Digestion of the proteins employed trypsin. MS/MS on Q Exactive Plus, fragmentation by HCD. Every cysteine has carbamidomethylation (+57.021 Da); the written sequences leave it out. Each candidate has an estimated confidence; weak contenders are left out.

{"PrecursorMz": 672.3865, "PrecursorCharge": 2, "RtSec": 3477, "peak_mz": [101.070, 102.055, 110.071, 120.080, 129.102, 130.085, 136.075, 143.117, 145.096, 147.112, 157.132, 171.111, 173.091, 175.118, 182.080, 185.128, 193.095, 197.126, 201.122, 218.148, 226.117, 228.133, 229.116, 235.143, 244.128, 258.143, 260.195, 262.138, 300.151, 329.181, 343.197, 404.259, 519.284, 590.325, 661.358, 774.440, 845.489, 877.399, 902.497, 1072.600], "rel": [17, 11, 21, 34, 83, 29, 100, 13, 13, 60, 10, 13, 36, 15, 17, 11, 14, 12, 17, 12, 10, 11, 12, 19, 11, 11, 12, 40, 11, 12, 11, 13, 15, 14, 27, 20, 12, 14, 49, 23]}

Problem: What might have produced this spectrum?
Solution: TAVGLGALAAN(+0.98)RTK
Probability correct: 0.98
Other possibilities: none

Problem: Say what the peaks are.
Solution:
| m/z | ion |
|---|---|
| 147.112 | y1 |
| 404.259 | y3 |
| 519.284 | y4 |
| 590.325 | y5 |
| 661.358 | y6 |
| 774.440 | y7 |
| 902.497 | y9 |
| 1072.600 | y11 |
| 173.091 | b2 |
| 329.181 | b4 |
| 129.102 | y1-H2O |
| 130.085 | y1-NH3 |
| 145.096 | a2 |
| 228.133 | internal AVG |

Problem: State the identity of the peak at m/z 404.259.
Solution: The peak at m/z 404.259 is y3: the last 3 residues (RTK), charge 1+.

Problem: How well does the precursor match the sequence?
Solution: The calculated m/z is 672.3857, so the error is +1.2 ppm.